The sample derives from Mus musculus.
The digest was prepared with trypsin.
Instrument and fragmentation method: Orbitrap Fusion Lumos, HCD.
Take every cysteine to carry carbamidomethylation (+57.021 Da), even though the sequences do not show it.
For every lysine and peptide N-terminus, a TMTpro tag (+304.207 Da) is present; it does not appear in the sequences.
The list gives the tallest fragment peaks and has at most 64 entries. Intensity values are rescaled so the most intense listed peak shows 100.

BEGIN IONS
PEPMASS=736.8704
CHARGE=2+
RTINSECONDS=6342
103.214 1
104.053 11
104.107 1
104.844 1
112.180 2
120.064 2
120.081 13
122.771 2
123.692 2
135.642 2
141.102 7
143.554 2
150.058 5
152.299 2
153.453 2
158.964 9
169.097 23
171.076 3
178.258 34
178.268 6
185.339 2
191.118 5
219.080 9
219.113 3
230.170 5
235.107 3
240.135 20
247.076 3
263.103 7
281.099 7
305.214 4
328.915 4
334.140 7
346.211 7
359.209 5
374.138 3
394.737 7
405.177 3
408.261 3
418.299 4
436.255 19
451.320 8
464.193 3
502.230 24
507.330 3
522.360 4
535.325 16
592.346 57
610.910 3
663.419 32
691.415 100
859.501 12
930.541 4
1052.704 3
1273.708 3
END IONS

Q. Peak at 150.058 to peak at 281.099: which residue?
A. The interval measures 131.041 and matches methionine (M), residue mass 131.040.

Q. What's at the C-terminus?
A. Methionine, written M.

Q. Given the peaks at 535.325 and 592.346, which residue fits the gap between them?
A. The two peaks differ by 57.021; this matches glycine (G), residue mass 57.021.

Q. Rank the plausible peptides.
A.
  MVGVPAAFDMM | almost certain

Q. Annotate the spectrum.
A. 104.053 Imm-M | 120.081 Imm-F | 141.102 int. PA-CO | 150.058 y1 | 169.097 int. PA | 191.118 int. AF-CO | 219.080 int. DM-CO | 219.113 int. AF | 235.107 int. FD-CO | 240.135 int. PAA | 247.076 int. DM | 263.103 int. FD | 281.099 y2 | 305.214 tag ion | 334.140 int. AFD | 405.177 int. AAFD | 408.261 a1 | 436.255 b1 | 502.230 int. PAAFD | 507.330 a2 | 535.325 b2 | 592.346 b3 | 663.419 a4 | 691.415 b4 | 859.501 b6 | 930.541 b7

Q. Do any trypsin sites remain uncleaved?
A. No missed sites.

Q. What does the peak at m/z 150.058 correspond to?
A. mz=150.058; ion=y1; description=the last residue (M), charge 1+

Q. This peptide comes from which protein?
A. Trifunctional enzyme subunit alpha, mitochondrial (Hadha, Q8BMS1), residues 191 to 201.

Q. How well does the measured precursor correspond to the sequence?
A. From the calculated m/z, 736.8672, an error of +4.4 ppm follows.